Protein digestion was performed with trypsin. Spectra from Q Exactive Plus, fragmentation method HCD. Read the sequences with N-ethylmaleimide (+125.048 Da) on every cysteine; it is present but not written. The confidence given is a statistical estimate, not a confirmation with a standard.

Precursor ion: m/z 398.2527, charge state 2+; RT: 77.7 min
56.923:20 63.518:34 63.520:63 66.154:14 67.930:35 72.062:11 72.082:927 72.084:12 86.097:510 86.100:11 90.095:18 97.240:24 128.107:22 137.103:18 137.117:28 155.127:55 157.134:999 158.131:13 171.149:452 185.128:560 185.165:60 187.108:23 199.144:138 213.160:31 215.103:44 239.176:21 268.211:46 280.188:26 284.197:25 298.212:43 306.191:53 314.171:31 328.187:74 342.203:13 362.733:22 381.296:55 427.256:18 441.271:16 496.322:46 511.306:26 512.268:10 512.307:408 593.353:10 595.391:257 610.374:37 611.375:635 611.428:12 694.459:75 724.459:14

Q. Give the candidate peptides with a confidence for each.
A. {"ALVDVLR(+10)": 0.95}

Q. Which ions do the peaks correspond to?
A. 298.212 y2 +LR(+10); 512.307 y4 +DV; 306.191 y5++ +V; 724.459 y6 +L; 362.733 y6++; 185.128 b2 +AL; 284.197 b3 +V; 611.375 b6 +DVL; 157.134 a2; 185.165 int(LV-CO); 187.108 int(VD-CO); 213.160 int(LV); 215.103 int(VD); 314.171 int(VDV); 328.187 int(LVD); 427.256 int(LVDV); 72.082 Imm-V; 86.097 Imm-L/I

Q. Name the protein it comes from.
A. ATP-dependent RNA helicase p62 (Rm62, P19109), residues 644 to 650.

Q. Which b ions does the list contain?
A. b2, b3 and b6.

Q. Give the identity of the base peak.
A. m/z 157.134, ion a2, the first 2 residues (AL), charge 1+, minus CO.

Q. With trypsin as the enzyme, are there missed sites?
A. It has none.